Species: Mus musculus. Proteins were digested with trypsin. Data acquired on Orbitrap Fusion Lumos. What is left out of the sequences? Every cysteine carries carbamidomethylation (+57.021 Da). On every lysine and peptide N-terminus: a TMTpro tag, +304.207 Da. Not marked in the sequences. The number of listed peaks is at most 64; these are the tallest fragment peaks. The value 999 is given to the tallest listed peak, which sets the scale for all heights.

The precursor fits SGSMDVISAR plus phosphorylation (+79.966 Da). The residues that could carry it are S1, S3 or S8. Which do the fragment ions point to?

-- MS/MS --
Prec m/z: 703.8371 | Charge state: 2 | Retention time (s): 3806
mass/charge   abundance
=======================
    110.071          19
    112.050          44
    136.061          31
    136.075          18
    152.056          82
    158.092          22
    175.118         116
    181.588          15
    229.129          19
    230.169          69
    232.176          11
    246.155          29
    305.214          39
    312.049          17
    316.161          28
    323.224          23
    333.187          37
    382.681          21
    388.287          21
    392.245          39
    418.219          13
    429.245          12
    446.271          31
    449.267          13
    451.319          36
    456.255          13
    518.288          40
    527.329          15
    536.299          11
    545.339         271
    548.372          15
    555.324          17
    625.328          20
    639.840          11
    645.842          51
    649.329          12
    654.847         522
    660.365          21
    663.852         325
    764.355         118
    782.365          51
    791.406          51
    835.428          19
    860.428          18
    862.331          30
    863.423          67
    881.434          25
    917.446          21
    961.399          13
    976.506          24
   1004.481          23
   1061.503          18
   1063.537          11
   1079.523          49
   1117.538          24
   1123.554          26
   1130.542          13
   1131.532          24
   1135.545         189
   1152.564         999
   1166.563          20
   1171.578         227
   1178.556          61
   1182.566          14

The site is S3, and the peptide is written SGS(ph)MDVISAR. ion(s): b(1) at 392.245 and b(2) at 449.267 | fits: S3 | does not fit: S1. Placement on S3 fits y(3) at 333.187, y(5) at 545.339 and y(7) at 791.406; placement on S8 does not.

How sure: confident, 99%
Peak labels: y(1) +R 175.118 | y(2) +A 246.155 | y(3) +S 333.187 | y(4) +I 446.271 | y(5) +V 545.339 | y(6) +D 660.365 | y(7) +M 791.406 | b(1) +S 392.245 | b(2) +G 449.267 | b(5) +S(ph)MD 862.331 | b(6) +V 961.399 | y(1)-NH3 158.092 | y(2)-NH3 229.129 | y(3)-NH3 316.161 | y(4)-NH3 429.245 | y(5)-H2O 527.329 | y(8)-H3PO4 860.428 | y(9)-H3PO4 917.446 | b(3)-H3PO4 518.288 | b(4)-H3PO4 649.329 | b(5)-H3PO4 764.355 | b(6)-H3PO4 863.423 | b(7)-H3PO4 976.506 | b(8)-H3PO4 1063.537 | p-H3PO4(2+) 654.847 | intact tag 305.214